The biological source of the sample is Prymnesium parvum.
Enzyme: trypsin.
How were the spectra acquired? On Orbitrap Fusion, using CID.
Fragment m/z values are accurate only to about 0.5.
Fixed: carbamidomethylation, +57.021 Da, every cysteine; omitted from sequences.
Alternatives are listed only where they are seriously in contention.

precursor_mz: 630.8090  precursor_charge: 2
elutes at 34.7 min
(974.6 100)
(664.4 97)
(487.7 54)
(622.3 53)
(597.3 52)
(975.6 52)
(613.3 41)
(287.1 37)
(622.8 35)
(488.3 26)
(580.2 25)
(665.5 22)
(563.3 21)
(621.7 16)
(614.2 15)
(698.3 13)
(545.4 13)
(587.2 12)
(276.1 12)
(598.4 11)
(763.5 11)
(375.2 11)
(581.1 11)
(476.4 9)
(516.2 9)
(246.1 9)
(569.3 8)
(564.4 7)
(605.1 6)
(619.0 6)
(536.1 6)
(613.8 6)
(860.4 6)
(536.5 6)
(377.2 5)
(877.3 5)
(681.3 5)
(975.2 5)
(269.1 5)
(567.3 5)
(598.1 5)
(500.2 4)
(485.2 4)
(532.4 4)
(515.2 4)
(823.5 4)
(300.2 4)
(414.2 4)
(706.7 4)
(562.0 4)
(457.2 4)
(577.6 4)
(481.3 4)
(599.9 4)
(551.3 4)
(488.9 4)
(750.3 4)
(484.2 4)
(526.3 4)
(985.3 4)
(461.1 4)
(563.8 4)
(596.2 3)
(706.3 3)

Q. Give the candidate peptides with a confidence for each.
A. DGNPNVTSTVTR (99%)

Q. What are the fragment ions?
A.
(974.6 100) y9
(664.4 97) y6
(487.7 54) y9^2+
(622.3 53) p-H2O^2+
(597.3 52) b6
(975.6 52) unknown
(613.3 41) unknown
(287.1 37) b3
(622.8 35) p-NH3^2+
(488.3 26) unknown
(580.2 25) b6-NH3
(665.5 22) y6 M+1
(563.3 21) y5
(621.7 16) unknown
(614.2 15) unknown
(698.3 13) b7
(545.4 13) unknown
(587.2 12) unknown
(276.1 12) y2
(598.4 11) unknown
(763.5 11) y7
(375.2 11) y3
(581.1 11) b6-NH3 M+1
(476.4 9) y4
(516.2 9) unknown
(246.1 9) unknown
(569.3 8) a6
(564.4 7) unknown
(605.1 6) unknown
(619.0 6) unknown
(536.1 6) unknown
(613.8 6) unknown
(860.4 6) y8-NH3
(536.5 6) unknown
(377.2 5) unknown
(877.3 5) unknown
(681.3 5) b7-NH3
(975.2 5) unknown
(269.1 5) b3-H2O
(567.3 5) unknown
(598.1 5) b6 M+1
(500.2 4) unknown
(485.2 4) unknown
(532.4 4) unknown
(515.2 4) unknown
(823.5 4) unknown
(300.2 4) unknown
(414.2 4) unknown
(706.7 4) unknown
(562.0 4) unknown
(457.2 4) unknown
(577.6 4) unknown
(481.3 4) b5-NH3
(599.9 4) unknown
(551.3 4) unknown
(488.9 4) unknown
(750.3 4) unknown
(484.2 4) unknown
(526.3 4) unknown
(985.3 4) unknown
(461.1 4) unknown
(563.8 4) unknown
(596.2 3) unknown
(706.3 3) unknown

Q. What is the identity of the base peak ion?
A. m/z 974.6 is assigned as y9, that is, the last 9 residues (PNVTSTVTR), charge 1+.